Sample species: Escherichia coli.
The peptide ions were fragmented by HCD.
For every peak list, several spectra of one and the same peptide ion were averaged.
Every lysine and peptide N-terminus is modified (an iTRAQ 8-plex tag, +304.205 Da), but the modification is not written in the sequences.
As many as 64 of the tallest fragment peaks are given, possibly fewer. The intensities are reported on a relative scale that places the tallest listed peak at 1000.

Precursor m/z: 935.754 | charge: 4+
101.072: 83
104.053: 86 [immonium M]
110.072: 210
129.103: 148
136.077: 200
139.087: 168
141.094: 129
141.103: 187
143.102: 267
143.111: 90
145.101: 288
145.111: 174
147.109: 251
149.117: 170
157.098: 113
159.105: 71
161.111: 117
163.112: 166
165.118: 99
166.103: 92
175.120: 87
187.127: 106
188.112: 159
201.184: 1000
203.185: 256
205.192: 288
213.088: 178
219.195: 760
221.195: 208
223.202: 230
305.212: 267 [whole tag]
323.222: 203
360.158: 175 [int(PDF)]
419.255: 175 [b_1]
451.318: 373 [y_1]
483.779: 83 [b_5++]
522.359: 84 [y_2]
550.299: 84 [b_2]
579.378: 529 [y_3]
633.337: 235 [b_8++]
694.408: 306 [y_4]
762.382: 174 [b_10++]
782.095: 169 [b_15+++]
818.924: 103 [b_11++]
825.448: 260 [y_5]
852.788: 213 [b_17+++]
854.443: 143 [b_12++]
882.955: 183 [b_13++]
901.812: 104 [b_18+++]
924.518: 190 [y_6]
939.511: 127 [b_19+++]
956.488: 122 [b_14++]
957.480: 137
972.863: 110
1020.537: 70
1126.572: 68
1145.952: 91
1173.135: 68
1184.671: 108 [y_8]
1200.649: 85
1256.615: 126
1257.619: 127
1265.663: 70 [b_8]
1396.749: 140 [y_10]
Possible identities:
* NMFIRPSDEELAGFKPDFIVMN(deam)GAK [confident]
PTMs: deamidation on N22; Formula: C148[13C]21H267N40[15N]3O47S2; Calculated monoisotopic mass: 3738.9882 Da; Intensity explained: 38%; Protein match: Phosphoenolpyruvate carboxykinase (ATP) (pckA, P22259); Species: Escherichia coli